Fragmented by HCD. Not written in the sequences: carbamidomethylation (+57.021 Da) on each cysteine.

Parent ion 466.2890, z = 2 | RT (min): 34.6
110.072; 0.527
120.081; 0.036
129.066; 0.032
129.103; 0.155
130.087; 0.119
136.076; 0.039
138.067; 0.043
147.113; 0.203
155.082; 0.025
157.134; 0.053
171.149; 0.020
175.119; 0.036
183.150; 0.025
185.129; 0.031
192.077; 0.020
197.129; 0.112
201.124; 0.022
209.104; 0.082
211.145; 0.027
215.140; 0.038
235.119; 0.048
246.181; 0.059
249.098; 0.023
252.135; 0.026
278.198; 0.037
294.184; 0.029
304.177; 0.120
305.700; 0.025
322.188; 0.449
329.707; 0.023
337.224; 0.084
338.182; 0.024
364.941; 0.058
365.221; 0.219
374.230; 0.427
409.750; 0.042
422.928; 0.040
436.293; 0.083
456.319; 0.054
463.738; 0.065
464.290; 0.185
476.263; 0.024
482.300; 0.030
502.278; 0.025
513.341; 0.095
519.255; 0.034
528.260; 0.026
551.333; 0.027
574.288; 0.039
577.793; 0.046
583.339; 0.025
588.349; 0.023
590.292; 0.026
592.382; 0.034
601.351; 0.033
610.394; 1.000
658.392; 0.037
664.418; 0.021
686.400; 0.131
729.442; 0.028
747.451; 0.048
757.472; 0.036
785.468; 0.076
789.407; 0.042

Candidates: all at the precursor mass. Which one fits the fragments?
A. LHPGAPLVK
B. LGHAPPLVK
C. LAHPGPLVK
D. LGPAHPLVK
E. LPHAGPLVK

C
The b and y ion matches total 7 for A, 7 for B, 14 for C, 8 for D and 9 for E.

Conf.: secure, 99%
Peak labels: y1+ +K = 147.113, y2+ +V = 246.181, y4+ +PL = 456.319, y5+ +G = 513.341, y6+ +P = 610.394, y6++ = 305.700, y7+ +H = 747.451, y7++ = 374.230, y8++ +A = 409.750, b2+ +LA = 185.129, b3+ +H = 322.188, b5+ +PG = 476.263, b7+ +PL = 686.400, b8+ +V = 785.468, y1-H2O+ = 129.103, y1-NH3+ = 130.087, b3-H2O+ = 304.177, a2+ = 157.134, a8+ = 757.472, int. PG = 155.082, int. PL-CO = 183.150, int. AH = 209.104, int. PL = 211.145, int. HP = 235.119, int. PGP = 252.135, int. PGPL = 365.221, int. PGPLV = 464.290, imm H = 110.072